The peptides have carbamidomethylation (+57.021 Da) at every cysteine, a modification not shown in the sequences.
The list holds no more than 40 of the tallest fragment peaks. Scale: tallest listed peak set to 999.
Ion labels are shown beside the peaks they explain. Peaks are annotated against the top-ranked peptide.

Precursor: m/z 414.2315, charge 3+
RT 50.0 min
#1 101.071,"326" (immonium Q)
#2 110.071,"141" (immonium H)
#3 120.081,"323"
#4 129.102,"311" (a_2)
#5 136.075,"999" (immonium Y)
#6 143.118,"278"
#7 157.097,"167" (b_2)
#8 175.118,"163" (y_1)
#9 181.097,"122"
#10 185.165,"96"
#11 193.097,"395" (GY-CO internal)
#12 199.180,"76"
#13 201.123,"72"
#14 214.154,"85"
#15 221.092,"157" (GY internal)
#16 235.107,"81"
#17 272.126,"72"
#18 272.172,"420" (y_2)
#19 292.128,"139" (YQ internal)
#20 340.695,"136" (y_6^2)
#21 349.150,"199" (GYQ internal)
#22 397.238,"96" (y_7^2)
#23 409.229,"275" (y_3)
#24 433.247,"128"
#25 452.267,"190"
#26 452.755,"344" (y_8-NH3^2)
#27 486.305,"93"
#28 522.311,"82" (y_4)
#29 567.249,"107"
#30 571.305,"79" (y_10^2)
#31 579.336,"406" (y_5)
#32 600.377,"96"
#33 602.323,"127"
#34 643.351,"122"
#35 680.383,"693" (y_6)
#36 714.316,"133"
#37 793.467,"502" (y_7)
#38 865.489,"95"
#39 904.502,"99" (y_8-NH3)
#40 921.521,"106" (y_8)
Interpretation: VGYQLTGIHPR
Probability correct: 0.99
Precursor error: +0.2 ppm
Intensity explained: 73%
Residues the ladder does not order: none

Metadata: Protease used: trypsin. For these measurements the instrument was Orbitrap Exploris 480 and fragmentation was done by HCD.